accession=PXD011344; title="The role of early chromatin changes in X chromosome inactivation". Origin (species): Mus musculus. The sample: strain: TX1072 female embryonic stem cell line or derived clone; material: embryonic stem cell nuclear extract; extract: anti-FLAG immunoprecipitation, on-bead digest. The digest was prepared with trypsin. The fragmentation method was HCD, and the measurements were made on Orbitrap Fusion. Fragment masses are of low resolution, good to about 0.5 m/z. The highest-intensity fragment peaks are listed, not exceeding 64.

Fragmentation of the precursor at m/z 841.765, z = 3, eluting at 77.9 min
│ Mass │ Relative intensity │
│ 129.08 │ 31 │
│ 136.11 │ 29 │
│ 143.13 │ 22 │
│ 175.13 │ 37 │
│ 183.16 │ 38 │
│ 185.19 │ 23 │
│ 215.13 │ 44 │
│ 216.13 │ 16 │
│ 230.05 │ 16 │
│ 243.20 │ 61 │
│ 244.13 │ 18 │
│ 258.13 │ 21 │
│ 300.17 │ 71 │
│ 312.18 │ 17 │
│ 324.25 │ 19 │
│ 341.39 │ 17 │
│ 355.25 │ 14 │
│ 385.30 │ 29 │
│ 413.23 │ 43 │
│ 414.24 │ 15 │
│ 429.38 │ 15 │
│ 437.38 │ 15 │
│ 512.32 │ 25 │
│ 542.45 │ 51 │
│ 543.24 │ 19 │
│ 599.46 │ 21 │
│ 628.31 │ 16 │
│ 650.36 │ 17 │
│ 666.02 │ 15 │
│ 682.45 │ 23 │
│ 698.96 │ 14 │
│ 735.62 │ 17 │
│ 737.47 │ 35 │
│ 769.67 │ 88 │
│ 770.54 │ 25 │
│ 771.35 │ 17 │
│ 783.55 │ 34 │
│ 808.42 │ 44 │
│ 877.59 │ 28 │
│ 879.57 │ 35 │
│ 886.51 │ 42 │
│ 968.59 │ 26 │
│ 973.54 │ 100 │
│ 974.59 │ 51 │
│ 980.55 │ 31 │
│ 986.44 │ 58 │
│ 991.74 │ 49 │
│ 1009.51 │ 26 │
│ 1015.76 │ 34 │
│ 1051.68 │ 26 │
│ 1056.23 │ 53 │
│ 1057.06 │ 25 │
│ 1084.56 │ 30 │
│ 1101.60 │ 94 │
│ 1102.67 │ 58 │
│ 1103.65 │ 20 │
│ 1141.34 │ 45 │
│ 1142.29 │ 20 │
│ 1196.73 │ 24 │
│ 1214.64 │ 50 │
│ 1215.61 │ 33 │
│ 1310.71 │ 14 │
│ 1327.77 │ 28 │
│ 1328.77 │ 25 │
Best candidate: LEGIENDSQPILLQSCTGLVTHR
Confidence in the match: 0.99
Mods: none | Elemental formula: C107H179N31O37S | Calculated mass: 2522.2799 Da | Matched intensity: 61% | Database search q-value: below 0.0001 | Source protein: Supervillin (Svil, Q8K4L3) | Species: Mus musculus | Observed mass: 2522.273 Da | Residues the ladder does not order: L1-E2, I4-E5, N6-Q9, P10-I11, G18-L19, V20-T21
Marked peaks:
mz,ion
175.13,y1
215.13,a2
243.20,b2
300.17,b3
312.18,y2
385.30,a4
413.23,y3 or b4
512.32,y4
542.45,b5 or b10 2+
628.31,a6
682.45,y6
769.67,y14 2+
783.55,y7
886.51,y8
973.54,y9
974.59,y9 iso1
986.44,b9
991.74,y18 2+
1056.23,y19 2+ or b20 2+
1084.56,y10-NH3
1101.60,y10
1102.67,y10 iso1
1141.34,y21 2+
1214.64,y11
1215.61,y11 iso1
1310.71,y12-NH3
1327.77,y12
1328.77,y12 iso1